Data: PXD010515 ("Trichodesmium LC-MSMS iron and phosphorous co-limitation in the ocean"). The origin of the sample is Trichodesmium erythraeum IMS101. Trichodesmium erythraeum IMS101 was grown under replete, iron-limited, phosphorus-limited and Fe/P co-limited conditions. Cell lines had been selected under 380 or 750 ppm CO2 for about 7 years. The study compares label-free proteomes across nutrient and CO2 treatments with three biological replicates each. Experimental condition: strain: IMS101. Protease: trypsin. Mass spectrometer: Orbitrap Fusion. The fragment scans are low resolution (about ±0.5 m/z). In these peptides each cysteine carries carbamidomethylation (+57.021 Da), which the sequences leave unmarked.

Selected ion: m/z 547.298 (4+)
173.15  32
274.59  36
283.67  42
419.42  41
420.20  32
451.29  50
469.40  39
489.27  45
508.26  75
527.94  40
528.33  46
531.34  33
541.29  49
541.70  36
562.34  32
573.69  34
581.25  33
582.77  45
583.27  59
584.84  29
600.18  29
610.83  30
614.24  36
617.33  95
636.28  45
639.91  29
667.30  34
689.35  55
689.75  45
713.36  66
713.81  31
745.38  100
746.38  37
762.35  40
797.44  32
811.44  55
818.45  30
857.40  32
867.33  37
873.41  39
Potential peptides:
1. RKPSPPFTTSTLQQEANRK - 0.90
Modified residues: none
Share of listed intensity explained: 29%
Bonds covered: 7 of 18
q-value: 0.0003
Species: Trichodesmium erythraeum
Precursor neutral mass: 2185.163 Da
Peaks accounted for: y6 = 745.38, y5 = 617.33, y12++ = 689.35, b5++ = 283.67, y13++ = 762.35, b4 = 469.40, y7 = 873.41, y6 iso1 = 746.38, y5-NH3 = 600.18, b16-H2O+++ = 584.84